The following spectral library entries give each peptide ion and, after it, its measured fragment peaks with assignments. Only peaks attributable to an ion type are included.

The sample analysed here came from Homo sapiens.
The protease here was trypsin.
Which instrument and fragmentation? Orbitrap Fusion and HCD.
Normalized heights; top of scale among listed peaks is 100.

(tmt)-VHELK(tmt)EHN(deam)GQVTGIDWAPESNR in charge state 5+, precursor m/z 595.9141
110.071  13% immonium H
159.092  48% immonium W
175.119  11% y1
199.108  4% internal PE-CO
227.103  4% internal PE
230.170  15% tag ion
301.648  30% y5++
329.238  5% b1
376.194  16% y3
387.188  4% internal TGID
444.600  3% b7+++
482.941  4% b8+++
501.950  3% b9+++
505.237  17% y4
544.636  27% b10+++
577.658  12% b11+++
585.264  5% y5-NH3
597.866  7% b6++
602.289  100% y5
611.340  5% b12+++
630.348  22% b13+++
673.327  10% y6
706.386  24% b15+++
723.909  14% b8++
752.419  3% b9++
807.445  3% b10-H2O++
816.452  14% b10++
859.405  4% y7
865.985  6% b11++
945.020  9% b13++
1059.076  14% b15++
Posterior probability: 0.90

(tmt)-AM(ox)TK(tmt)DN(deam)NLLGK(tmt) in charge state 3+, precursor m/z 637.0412
230.170  16% tag ion
273.212  4% a1
301.207  3% b1
376.276  6% y1
433.297  8% y2
511.291  5% b5++
546.382  5% y3
568.806  26% b6++
615.707  100% precursor-CH4SO+++
625.827  2% b7++
631.036  2% precursor-H2O+++
659.465  2% y4
680.914  9% y8++
682.368  2% b8++
738.911  2% b9++
773.510  40% y5
888.536  7% y6
Posterior probability: 0.95

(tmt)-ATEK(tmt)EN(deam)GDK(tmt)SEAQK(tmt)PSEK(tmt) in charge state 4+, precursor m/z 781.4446
230.170  37% tag ion
301.209  5% b1
376.275  6% y1
509.303  5% b5++
523.833  8% y5++
531.298  5% b3
566.815  56% b6++
607.033  27% y10+++
623.384  17% y7++
652.844  13% b8++
664.384  100% y12+++
689.403  49% y4
702.725  12% y13+++
776.942  41% precursor-H2O++++
777.198  57% precursor-NH3++++
777.442  47% precursor-NH3++++ isotope
812.127  31% b14+++
831.469  7% b9++
864.823  8% y15+++
910.052  22% y10++
916.502  5% b17+++
916.836  12% b17+++ isotope
939.506  12% b11++
941.525  7% y17+++
941.862  15% y17+++ isotope
996.073  54% y12++
1039.050  9% b13++
1132.624  61% b6
1245.769  6% y7
1304.676  17% b8
Posterior probability: 0.99

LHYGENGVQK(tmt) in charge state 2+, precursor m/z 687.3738
110.071  17% immonium H
136.076  2% immonium Y
221.092  1% internal YG
223.155  22% a2
230.170  11% tag ion
251.150  100% b2
273.135  6% internal HY-CO
301.129  11% internal HY
350.135  2% internal YGE
358.152  1% internal HYG
376.275  18% y1
396.202  3% b3-H2O
414.213  31% b3
464.180  1% internal YGEN
471.235  3% b4
486.324  1% y2-H2O
487.194  3% internal HYGE
487.307  3% y2-NH3
504.334  30% y2
553.792  1% y8-NH3++
562.300  3% y8++
572.283  3% a5
600.278  5% b5
603.402  8% y3
621.828  4% y9-H2O++
622.318  5% y9-NH3++
630.831  31% y9++
660.424  23% y4
678.369  3% precursor-H2O++
678.863  7% precursor-NH3++
714.318  4% b6
757.442  3% y5-NH3
771.340  2% b7
774.468  23% y5
842.417  1% a8
870.412  4% b8
885.495  2% y6-H2O
903.509  9% y6
942.514  3% y7-H2O
943.509  7% y7-NH3
960.531  63% y7
998.468  2% b9
1105.579  5% y8-H2O
1106.572  10% y8-NH3
1123.594  97% y8
Posterior probability: 0.99